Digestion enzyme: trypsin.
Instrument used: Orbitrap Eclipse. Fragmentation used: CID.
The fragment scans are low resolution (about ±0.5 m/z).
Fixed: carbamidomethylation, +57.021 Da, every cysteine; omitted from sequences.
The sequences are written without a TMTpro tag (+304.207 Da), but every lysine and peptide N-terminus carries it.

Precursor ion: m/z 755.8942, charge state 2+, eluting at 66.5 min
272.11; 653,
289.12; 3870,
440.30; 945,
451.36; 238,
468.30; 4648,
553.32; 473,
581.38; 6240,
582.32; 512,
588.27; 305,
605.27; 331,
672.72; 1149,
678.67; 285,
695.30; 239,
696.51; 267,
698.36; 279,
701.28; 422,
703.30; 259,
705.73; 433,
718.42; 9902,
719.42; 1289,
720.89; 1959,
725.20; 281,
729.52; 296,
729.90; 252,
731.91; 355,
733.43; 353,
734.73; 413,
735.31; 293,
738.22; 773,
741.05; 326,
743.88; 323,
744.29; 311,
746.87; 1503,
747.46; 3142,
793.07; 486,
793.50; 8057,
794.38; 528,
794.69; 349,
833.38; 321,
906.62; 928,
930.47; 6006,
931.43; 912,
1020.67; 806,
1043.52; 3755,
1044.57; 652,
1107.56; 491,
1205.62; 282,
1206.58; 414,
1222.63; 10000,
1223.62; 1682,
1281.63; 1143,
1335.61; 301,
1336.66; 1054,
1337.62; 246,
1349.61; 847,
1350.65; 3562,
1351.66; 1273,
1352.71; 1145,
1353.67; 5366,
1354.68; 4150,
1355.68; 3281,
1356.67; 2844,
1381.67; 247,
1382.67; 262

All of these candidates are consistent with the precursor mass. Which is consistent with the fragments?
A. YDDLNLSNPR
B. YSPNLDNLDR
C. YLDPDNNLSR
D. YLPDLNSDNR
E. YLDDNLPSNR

Answer: D
The counts of b and y ions that match are 5 for A, 3 for B, 8 for C, 15 for D and 8 for E.

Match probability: 0.99
Explained peaks:
- y2-NH3, 272.11
- y2, 289.12
- a1, 440.30
- b1, 468.30
- a2, 553.32
- b2, 581.38
- b2 iso1, 582.32
- y5-NH3, 588.27
- y5, 605.27
- y6-NH3, 701.28
- y6, 718.42
- y6 iso1, 719.42
- precursor-H2O 2+, 746.87
- b4, 793.50
- b4 iso1, 794.38
- y7, 833.38
- b5, 906.62
- y8, 930.47
- y8 iso1, 931.43
- b6, 1020.67
- y9, 1043.52
- y9 iso1, 1044.57
- b7, 1107.56
- b8-NH3, 1205.62
- b8, 1222.63
- b8 iso1, 1223.62
- b9, 1336.66
- b9 iso1, 1337.62